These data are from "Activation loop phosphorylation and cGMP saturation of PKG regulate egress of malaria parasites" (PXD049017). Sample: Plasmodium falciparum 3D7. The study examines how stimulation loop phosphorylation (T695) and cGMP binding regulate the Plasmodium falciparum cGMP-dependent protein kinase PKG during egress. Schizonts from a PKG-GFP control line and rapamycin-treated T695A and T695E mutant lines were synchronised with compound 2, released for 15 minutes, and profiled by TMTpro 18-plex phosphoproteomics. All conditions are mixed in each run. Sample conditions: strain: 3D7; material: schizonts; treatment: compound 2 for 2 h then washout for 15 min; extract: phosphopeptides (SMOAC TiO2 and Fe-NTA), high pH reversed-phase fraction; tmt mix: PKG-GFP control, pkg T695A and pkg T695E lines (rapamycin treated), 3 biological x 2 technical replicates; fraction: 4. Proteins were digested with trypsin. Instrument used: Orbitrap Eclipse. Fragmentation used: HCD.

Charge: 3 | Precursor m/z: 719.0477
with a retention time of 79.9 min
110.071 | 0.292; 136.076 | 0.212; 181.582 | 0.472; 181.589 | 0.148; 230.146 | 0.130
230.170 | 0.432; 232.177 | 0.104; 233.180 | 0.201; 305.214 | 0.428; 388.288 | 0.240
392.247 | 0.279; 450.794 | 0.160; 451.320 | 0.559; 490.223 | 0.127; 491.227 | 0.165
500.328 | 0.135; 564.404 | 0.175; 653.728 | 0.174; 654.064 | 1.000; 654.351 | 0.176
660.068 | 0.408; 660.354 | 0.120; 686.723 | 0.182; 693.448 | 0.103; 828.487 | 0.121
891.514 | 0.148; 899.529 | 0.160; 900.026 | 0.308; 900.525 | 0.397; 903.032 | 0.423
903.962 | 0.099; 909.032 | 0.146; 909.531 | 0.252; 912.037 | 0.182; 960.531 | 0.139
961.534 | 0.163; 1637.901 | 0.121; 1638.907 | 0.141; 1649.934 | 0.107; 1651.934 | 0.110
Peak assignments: 451.320 (y1); 564.404 (y2); 693.448 (y3); 450.794 (b2++); 500.328 (b3++); 891.514 (y5-H3PO4); 136.076 (Y immonium); 305.214 (whole tag)
Putative peptide: [TMTpro]-K[TMTpro]YVS[Phospho]S[Phospho]EELK[TMTpro], 98%
Mods: a TMTpro tag on the N-terminus, a TMTpro tag on K1, phosphorylation on S4, phosphorylation on S5 and a TMTpro tag on K9 | Chemical formula: C72[13C]21H156N14[15N]6O32P2 | Theoretical neutral mass: 2154.1196 Da | Backbone bonds with an ion: 5 of 8 | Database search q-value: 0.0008